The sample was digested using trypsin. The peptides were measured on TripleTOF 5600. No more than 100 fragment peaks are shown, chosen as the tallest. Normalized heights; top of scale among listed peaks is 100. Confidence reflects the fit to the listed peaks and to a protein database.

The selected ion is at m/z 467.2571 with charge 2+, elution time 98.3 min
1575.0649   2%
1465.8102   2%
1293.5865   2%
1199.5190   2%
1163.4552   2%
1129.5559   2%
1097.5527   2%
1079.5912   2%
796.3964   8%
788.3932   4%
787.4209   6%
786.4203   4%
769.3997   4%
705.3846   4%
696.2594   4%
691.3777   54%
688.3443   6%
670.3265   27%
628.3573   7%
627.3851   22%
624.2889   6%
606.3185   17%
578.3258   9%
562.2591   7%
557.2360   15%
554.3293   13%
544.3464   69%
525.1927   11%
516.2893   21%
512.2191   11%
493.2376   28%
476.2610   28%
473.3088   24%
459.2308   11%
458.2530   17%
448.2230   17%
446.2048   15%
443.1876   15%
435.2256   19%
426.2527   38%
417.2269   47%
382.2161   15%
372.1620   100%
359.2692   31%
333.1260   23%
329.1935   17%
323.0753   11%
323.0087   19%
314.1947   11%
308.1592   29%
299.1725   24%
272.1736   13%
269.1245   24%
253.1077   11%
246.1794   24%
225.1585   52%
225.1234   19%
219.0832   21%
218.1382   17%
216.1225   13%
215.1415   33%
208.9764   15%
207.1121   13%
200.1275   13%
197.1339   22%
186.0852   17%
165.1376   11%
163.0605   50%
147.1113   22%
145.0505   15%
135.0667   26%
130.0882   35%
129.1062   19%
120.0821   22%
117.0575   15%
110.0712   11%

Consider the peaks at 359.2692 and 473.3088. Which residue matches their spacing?
Observed difference: 114.0396. Matching residue: asparagine (N). Residue mass: 114.0429.

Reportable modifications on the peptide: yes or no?
Reportable modification: yes; oxidation on M3.

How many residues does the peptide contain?
The peptide has 8 residues.

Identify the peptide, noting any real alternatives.
ELM[+15.9949]ANLVK 0.99

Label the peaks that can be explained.
130.0882 y1-NH3, 147.1113 y1, 215.1415 a2, 225.1234 b2-H2O, 246.1794 y2, 299.1725 int. ANL, 333.1260 int. M[+15.9949]AN, 359.2692 y3, 372.1620 b3-H2O, 443.1876 b4-H2O, 446.2048 int. LM[+15.9949]AN, 458.2530 precursor-H2O^2+, 473.3088 y4, 544.3464 y5, 557.2360 b5-H2O, 627.3851 y6-CH4SO, 670.3265 b6-H2O, 688.3443 b6, 691.3777 y6, 769.3997 b7-H2O

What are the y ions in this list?
y1, y2, y3, y4, y5 and y6.

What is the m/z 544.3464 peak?
The ion observed at m/z 544.3464 is y5. It represents the last 5 residues (ANLVK), charge 1+.

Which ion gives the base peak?
The peak at m/z 372.1620 is b3-H2O: the first 3 residues (ELM), charge 1+ after loss of water.

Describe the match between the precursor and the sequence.
The m/z calculates to 467.2573, so the error is -0.5 ppm.